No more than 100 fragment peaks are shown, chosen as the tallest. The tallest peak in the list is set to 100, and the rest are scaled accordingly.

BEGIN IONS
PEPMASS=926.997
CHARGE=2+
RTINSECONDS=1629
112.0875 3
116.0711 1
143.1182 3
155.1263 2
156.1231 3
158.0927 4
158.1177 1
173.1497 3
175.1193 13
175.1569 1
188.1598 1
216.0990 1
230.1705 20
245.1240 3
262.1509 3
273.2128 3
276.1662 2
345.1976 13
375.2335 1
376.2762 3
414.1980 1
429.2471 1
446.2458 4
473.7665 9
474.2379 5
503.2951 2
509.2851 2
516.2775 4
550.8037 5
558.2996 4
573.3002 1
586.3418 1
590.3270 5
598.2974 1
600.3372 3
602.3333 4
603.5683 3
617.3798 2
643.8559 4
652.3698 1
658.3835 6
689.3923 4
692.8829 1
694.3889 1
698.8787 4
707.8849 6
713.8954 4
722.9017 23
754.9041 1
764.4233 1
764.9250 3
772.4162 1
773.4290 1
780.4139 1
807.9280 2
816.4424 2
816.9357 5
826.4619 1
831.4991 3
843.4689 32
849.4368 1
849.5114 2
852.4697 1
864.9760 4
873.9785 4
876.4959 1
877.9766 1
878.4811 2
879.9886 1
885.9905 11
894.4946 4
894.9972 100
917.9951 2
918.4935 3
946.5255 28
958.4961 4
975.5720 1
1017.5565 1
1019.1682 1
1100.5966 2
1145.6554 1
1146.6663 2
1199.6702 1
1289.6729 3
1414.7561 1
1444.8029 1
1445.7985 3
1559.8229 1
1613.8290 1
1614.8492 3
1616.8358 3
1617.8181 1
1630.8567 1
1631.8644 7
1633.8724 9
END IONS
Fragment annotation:
175.1193	y1 +R
262.1509	y2 +S
375.2335	y3 +L
503.2951	y4 +Q
590.3270	y5 +S
689.3923	y6 +V
754.9041	y11 2+
345.1976	b1 +(tmt)-D
474.2379	b2 +E
831.4991	b3 +K(tmt)
946.5255	b4 +D
1017.5565	b5 +A
158.0927	y1-NH3
245.1240	y2-NH3
573.3002	y5-NH3
843.4689	y8-CH4SO
958.4961	y9-CH4SO
1444.8029	y11-CH4SO
722.9017	y11-CH4SO 2+
1100.5966	b6-CH4SO
1199.6702	b7-CH4SO
1414.7561	b9-CH4SO
446.2458	a2
894.9972	prec-CH4SO 2+
917.9951	prec-H2O 2+
918.4935	prec-NH3 2+
602.3333	EK(tmt)D internal
112.0875	R-NH3 immonium
230.1705	cleaved tag
What it could be:
- (tmt)-DEK(tmt)DAM(ox)VSQLSR (0.99)
Modifications: a TMT 6/10/11-plex tag on the N-terminus, a TMT 6/10/11-plex tag on K3 and oxidation on M6 | Calculated mass: 1851.9766 Da | Share of listed intensity explained: 62% | Bond coverage: 11 of 11 | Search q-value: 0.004 | From protein: Myosin-4 (Myh4, Q5SX39) | Location: 1296-1307 | Neutral mass: 1851.979 Da | Cleavage: one end was not made by the enzyme | Order not shown by the fragments: none

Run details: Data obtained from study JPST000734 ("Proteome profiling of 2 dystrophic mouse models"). Organism: Mus musculus. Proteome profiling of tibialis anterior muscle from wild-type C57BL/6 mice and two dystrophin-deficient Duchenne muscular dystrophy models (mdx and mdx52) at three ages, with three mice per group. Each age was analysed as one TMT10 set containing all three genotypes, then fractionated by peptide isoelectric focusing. Sample details: strain: C57BL/6 background; material: tibialis anterior muscle; health: mixed: healthy and Duchenne muscular dystrophy models; time: 16 weeks of age; multiplexed genotypes: wild type, mdx, mdx52 (3 mice each); fraction: IEF fraction 46. Proteins were subjected to digestion with trypsin. Precursors were fragmented using HCD; instrument: Q Exactive.